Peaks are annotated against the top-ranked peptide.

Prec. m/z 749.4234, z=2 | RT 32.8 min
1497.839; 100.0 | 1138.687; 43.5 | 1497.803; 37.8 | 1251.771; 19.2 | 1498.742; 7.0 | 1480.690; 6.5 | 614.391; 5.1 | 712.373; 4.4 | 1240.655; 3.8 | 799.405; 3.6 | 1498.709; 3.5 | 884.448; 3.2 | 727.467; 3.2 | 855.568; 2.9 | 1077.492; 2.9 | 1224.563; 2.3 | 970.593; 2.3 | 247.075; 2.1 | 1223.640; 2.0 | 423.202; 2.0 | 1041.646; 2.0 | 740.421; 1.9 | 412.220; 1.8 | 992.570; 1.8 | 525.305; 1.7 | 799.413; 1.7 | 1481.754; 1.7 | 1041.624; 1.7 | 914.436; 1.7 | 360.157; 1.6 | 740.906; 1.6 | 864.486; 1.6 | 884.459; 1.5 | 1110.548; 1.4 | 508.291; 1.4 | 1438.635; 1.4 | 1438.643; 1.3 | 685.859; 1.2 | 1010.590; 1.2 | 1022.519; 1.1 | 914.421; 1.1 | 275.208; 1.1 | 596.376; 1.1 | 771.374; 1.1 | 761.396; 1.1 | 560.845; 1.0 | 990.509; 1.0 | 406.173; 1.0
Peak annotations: y2 = 275.21, y5 = 614.39, y6 = 727.47, y7 = 855.57, y8 = 970.59, y9 = 1041.62, y10 = 1138.69, y11 = 1251.77, b2 = 247.08, b3 = 360.16, b7 = 771.37, b8 = 884.46, b10 = 1110.55, b11 = 1223.64, y5-H2O = 596.38, y10-H2O^2 = 560.85, prec-H2O^2 = 740.42, prec-NH3^2 = 740.91, prec = 1497.84, PADK internal = 412.22, PADKI internal = 525.31
Call: MDIPADKIPELKK
ID confidence: confident
Formula: C67H116N16O20S
Theoretical neutral mass: 1496.8273 Da
Precursor mass error: +3.3 ppm
Share of listed intensity explained: 67%
Bond coverage: 9 of 12
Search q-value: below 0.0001

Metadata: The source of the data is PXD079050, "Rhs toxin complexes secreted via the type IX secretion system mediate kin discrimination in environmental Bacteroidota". Sample organism: Chryseobacterium nematophagum. The sample: material: culture supernatant (secreted proteins); genotype: wild type; time: overnight culture; extract: TCA precipitation. Digest: trypsin. The instrument used was timsTOF HT.